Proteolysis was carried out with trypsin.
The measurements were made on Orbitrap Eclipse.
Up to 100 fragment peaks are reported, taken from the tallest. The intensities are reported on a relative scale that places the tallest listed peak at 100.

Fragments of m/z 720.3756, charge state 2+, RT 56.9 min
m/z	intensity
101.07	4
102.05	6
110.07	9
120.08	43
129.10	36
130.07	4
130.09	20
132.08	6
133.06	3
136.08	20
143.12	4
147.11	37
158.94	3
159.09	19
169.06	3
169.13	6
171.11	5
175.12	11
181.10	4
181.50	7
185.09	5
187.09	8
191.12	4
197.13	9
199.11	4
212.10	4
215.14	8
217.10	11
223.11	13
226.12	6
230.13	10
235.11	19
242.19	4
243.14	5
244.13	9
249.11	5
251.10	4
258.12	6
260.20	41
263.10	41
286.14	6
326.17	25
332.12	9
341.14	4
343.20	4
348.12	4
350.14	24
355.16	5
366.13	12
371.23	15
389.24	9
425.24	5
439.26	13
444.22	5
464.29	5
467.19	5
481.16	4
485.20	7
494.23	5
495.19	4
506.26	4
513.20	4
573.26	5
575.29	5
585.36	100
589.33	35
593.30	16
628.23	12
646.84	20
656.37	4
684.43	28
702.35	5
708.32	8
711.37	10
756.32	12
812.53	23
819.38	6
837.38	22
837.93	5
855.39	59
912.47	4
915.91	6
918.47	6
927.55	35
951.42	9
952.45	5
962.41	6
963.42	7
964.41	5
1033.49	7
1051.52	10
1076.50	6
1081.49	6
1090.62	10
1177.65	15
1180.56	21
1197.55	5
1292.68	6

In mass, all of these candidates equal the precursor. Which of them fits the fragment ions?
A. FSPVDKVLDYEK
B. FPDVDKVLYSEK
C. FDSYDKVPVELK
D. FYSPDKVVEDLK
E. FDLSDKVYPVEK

It's C: FDSYDKVPVELK.

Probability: 99%
Fragment matches: 102.05 -> imm. E, 120.08 -> imm. F, 129.10 -> y1-H2O, 130.09 -> y1-NH3, 136.08 -> imm. Y, 147.11 -> y1, 169.13 -> int. VP-CO, 197.13 -> int. VP, 215.14 -> int. EL-CO, 223.11 -> int. SY-CO, 235.11 -> a2, 242.19 -> y2-H2O, 243.14 -> int. EL, 244.13 -> int. DK, 251.10 -> int. SY, 260.20 -> y2, 263.10 -> b2, 326.17 -> int. PVE, 332.12 -> b3-H2O, 343.20 -> int. DKV, 348.12 -> int. DSY-H2O, 350.14 -> b3, 366.13 -> int. DSY, 371.23 -> y3-H2O, 389.24 -> y3, 425.24 -> int. VPVE, 439.26 -> int. PVEL, 464.29 -> y8^2+, 481.16 -> int. DSYD, 485.20 -> a4, 494.23 -> int. SYDK, 495.19 -> b4-H2O, 506.26 -> int. YDKV, 513.20 -> b4, 585.36 -> y5, 589.33 -> y10^2+, 628.23 -> b5, 646.84 -> y11^2+, 684.43 -> y6, 711.37 -> precursor-H2O^2+, 756.32 -> b6, 812.53 -> y7, 837.38 -> b7-H2O, 855.39 -> b7, 927.55 -> y8, 952.45 -> b8, 1033.49 -> b9-H2O, 1051.52 -> b9, 1090.62 -> y9, 1177.65 -> y10, 1180.56 -> b10, 1292.68 -> y11